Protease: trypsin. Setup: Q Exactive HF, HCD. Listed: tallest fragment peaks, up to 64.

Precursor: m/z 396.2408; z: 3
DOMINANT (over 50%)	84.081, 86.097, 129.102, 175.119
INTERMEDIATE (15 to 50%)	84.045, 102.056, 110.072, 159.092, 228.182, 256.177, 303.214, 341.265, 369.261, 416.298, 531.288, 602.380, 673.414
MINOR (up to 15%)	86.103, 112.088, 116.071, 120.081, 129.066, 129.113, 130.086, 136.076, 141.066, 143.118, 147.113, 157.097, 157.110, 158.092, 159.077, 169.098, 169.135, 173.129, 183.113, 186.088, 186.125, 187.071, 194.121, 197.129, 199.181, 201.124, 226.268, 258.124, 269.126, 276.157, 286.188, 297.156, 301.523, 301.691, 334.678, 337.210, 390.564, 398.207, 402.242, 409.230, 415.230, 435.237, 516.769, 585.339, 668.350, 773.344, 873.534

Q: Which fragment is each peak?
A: 175.119: y1 | 303.214: y2 | 416.298: y3 | 602.380: y4 | 301.691: y4(2+) | 673.414: y5 | 337.210: y5(2+) | 873.534: y7 | 186.125: b2 | 415.230: b4 | 585.339: b6 | 157.110: y1-H2O | 158.092: y1-NH3 | 169.098: b2-NH3 | 297.156: b3-NH3 | 398.207: b4-NH3 | 286.188: a3 | 390.564: precursor-NH3(3+) | 84.045: imm. Q-NH3 | 84.081: imm. K-NH3 | 86.097: imm. L/I | 112.088: imm. R-NH3 | 129.113: imm. R | 159.092: imm. W

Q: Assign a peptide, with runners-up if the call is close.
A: KGQTVAWIKR (99%)

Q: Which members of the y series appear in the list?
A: y1, y2, y3, y4, y5 and y7.

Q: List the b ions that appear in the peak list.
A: b2, b4 and b6.

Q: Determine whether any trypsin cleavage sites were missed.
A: Missed cleavage count: 2; located after K1 and K9.

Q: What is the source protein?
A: Large ribosomal subunit assembly factor BipA (typA, A0ABY6IB10), residues 249 to 258.